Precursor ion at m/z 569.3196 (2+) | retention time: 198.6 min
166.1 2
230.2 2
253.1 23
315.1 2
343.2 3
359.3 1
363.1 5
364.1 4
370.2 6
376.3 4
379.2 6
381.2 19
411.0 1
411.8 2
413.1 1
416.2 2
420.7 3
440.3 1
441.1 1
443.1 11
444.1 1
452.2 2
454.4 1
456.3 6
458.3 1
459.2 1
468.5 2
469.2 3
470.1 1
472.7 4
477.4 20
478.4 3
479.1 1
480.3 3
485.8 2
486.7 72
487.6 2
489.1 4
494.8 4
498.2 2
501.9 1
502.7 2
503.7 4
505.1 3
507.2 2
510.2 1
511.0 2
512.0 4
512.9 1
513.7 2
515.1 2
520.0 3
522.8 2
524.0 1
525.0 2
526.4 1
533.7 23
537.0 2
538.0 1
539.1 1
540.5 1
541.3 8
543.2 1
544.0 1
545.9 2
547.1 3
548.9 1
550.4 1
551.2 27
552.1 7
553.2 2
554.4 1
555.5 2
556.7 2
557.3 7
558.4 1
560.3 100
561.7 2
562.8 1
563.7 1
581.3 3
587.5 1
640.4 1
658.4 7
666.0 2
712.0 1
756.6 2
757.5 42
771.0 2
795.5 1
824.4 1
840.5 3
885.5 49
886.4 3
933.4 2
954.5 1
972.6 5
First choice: [TMT6plex]-LDVTVQSF, 0.99
Modifications: a TMT 6/10/11-plex tag on the N-terminus
Chemical formula: C49[13C]4H85N10[15N]O16
Monoisotopic mass: 1136.6280 Da
Explained intensity: 46%
Order not fixed by the main ion series: D2-V3
Interpreted peaks: y2 = 253.1, b1 = 343.2, y3-H2O = 363.1, y3 = 381.2, y4 = 480.3, b3 = 557.3, b3 iso1 = 558.4, parent-H2O 2+ = 560.3, y5 = 581.3, b4 = 658.4, b5 = 757.5, b6 = 885.5, b6 iso1 = 886.4, b7 = 972.6

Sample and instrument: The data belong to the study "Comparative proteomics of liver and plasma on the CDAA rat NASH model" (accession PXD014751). The biological source of the sample is Rattus norvegicus. Digestion of the proteins employed trypsin. Instrument and fragmentation method: Orbitrap Fusion Lumos, CID. MS2 resolution: low (0.5 m/z tolerance).